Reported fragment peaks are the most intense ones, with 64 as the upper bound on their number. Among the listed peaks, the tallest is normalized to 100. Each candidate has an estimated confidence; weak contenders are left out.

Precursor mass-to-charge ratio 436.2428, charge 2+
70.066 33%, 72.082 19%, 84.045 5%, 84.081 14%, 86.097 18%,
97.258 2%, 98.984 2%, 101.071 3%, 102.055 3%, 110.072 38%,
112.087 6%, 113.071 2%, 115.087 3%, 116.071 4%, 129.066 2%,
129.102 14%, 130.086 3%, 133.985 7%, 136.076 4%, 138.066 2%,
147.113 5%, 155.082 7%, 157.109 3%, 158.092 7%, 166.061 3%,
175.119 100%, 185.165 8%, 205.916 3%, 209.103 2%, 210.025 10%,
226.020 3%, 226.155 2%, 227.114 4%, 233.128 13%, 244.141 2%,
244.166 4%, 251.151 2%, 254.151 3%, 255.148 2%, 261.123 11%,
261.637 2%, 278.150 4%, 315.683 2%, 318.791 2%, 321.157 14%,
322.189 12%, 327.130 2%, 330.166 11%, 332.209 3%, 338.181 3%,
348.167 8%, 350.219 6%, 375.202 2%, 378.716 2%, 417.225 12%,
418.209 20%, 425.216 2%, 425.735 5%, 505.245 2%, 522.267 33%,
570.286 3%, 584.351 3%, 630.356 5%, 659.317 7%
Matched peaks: 70.066: Imm-P | 72.082: Imm-V | 86.097: Imm-L/I | 110.072: Imm-H | 112.087: Imm-R-NH3 | 136.076: Imm-Y | 157.109: y1-H2O+ | 158.092: y1-NH3+ | 175.119: y1+ | 185.165: a2+ | 233.128: internal PY-CO | 244.141: y2-H2O+ | 251.151: internal IH | 261.123: internal PY | 261.637: y4++ | 330.166: y5++ | 332.209: b3-H2O+ | 350.219: b3+ | 425.216: y3+ | 505.245: y4-NH3+ | 522.267: y4+
Proposed peptides:
  VIHPYSR (85%)
  something else (15%)
PTMs: none; Chemical formula: C40H62N12O10; Theoretical neutral mass: 870.4712 Da; Explained intensity: 60%; Bond coverage: 4 of 6; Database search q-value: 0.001; Protein match: Translation machinery-associated protein 16 (TMA16, Q96EY4); Position in protein: 16-22; Observed mass: 870.471 Da; Residues the ladder does not order: V1-I2, Y5-S6

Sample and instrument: Taxon: Homo sapiens. Experimental condition: method: Orbitrap Fusion Lumos, label-free. Protein digestion was performed with trypsin. Fragmentation mode: HCD.